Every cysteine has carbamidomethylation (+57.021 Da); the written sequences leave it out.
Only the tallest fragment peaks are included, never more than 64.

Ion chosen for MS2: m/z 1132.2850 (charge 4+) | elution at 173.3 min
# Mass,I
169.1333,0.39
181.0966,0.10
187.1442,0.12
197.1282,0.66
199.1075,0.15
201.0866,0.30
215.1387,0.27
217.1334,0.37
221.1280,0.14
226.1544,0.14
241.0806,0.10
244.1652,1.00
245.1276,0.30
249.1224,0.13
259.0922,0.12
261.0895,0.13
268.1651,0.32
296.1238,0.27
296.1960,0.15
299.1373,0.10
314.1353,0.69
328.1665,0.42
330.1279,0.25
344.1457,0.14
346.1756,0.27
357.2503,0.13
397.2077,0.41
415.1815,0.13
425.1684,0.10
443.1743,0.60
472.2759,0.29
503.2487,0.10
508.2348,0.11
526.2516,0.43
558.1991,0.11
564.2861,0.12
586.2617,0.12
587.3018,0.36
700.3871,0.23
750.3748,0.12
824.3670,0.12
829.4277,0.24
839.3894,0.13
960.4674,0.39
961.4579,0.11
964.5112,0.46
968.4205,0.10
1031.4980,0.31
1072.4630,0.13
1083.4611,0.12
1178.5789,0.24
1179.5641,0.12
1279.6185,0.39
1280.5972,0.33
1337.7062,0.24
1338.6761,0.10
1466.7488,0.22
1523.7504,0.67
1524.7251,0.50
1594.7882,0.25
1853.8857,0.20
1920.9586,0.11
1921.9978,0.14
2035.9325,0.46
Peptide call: ITVEEALAHPYLEQYYDPTDEPVAEEPFTFAMELDDLPK
Certainty: very likely
Calculated monoisotopic mass: 4525.1087 Da; Explained intensity: 74%; Cleavages seen: 15 of 38; From protein: Mitogen-activated protein kinase 3 (MAPK3, P27361); Residues: 319-357; Taxon: Homo sapiens; Neutral mass: 4525.111 Da
Fragment annotation:
244.1652  y2+
357.2503  y3+
472.2759  y4+
587.3018  y5+
700.3871  y6+
829.4277  y7+
960.4674  y8+
1031.4980  y9+
1178.5789  y10+
1279.6185  y11+
1523.7504  y13+
215.1387  b2+
964.5112  b9+
1337.7062  b12+
1466.7488  b13+
226.1544  y2-H2O+
197.1282  b2-H2O+
296.1960  b3-H2O+
187.1442  a2+
181.0966  int(PT-H2O)
199.1075  int(PT)
201.0866  int(EA)
217.1334  int(PF-CO)
221.1280  int(FT-CO)
241.0806  int(EE-H2O)
245.1276  int(PF)
249.1224  int(FT)
259.0922  int(EE)
261.0895  int(ME)
268.1651  int(PVA)
296.1238  int(DPT-H2O)
314.1353  int(DPT)
328.1665  int(PFT-H2O)
330.1279  int(EEA)
344.1457  int(LDD)
346.1756  int(PFT)
397.2077  int(EPVA)
443.1743  int(PTDE)
503.2487  int(PYLE)
526.2516  int(PVAEE)

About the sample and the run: The origin of the sample is Homo sapiens. HEK-293 cell proteins digested for shotgun proteomics, peptides fractionated, analysed by LC-MS/MS on a Q Exactive at high resolution. Sample details: strain: HEK-293; material: cells. Cleaved with trypsin. Fragmentation was carried out by HCD.